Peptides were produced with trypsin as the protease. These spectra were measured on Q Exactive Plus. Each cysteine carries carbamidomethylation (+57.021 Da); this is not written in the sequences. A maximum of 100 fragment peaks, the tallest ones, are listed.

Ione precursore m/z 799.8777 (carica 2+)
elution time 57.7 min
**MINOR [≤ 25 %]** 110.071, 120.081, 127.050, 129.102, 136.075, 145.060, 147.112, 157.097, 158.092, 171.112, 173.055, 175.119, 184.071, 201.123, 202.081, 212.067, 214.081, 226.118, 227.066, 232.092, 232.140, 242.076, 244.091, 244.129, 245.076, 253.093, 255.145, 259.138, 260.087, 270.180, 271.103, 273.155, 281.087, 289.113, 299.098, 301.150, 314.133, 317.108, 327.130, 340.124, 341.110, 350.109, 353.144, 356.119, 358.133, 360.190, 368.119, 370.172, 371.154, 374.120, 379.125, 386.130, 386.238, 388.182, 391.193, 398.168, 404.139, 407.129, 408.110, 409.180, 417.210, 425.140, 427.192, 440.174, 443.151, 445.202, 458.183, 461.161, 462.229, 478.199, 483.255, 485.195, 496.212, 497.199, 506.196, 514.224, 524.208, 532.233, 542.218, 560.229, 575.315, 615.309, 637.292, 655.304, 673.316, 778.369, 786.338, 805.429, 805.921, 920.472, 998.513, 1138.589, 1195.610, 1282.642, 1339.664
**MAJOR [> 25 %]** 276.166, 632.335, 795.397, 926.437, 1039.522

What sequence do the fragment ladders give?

The precursor m/z of 799.8777 at charge 2+ translates to a neutral mass of 1597.741 Da.

y series from the C-terminal end, starting value H2O + H+ (19.018):
y1 175.119: +156.101 = R
y2 276.166: +101.047 = T
y3 391.193: +115.027 = D
y4 462.229: +71.036 = A
y5 575.315: +113.086 = L/I
y6 632.335: +57.020 = G
y7 795.397: +163.062 = Y
y8 926.437: +131.040 = M
y9 1039.522: +113.085 = L/I
y10 1138.589: +99.067 = V
y11 1195.610: +57.021 = G
y12 1282.642: +87.032 = S
y13 1339.664: +57.022 = G
Going from the last y ion to the whole peptide (MH+): 259.08 = perhaps C(+57.02) + V, or M + Q (order unknown)

In the b series, reading runs from the N-terminus and begins at a proton (1.007):
b2 173.055: +172.048 = perhaps D + G (order unknown)
b3 260.087: +87.032 = S
b4 317.108: +57.021 = G
b5 404.139: +87.031 = S
b6 461.161: +57.022 = G
b7 560.229: +99.068 = V
b8 673.316: +113.087 = L/I

Partial sequence: [gap 172.048]SGSGVLMYGLADTR. L is written for L/I.

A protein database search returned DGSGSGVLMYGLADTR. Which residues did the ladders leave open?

172.048 = DG (calculated 172.048)
Its calculated mass is 1597.741 Da, and the precursor gives 1597.741.

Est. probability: 0.99
Annotation:
129.102  int. GV-CO
136.075  immonium Y
145.060  a2
157.097  int. GV
158.092  y1-NH3
171.112  int. GL
173.055  b2
175.119  y1
184.071  int. GSG-H2O
202.081  int. GSG
226.118  int. SGV-H2O
232.092  a3
242.076  b3-H2O
244.129  int. SGV
259.138  y2-NH3
260.087  b3
270.180  int. GVL
276.166  y2
289.113  a4
299.098  b4-H2O
301.150  int. GSGV
317.108  b4
386.130  b5-H2O
391.193  y3
404.139  b5
443.151  b6-H2O
445.202  y4-NH3
461.161  b6
462.229  y4
532.233  a7
542.218  b7-H2O
560.229  b7
575.315  y5
615.309  y6-NH3
632.335  y6
655.304  b8-H2O
673.316  b8
778.369  y7-NH3
786.338  b9-H2O
795.397  y7
926.437  y8
1039.522  y9
1138.589  y10
1195.610  y11
1282.642  y12
1339.664  y13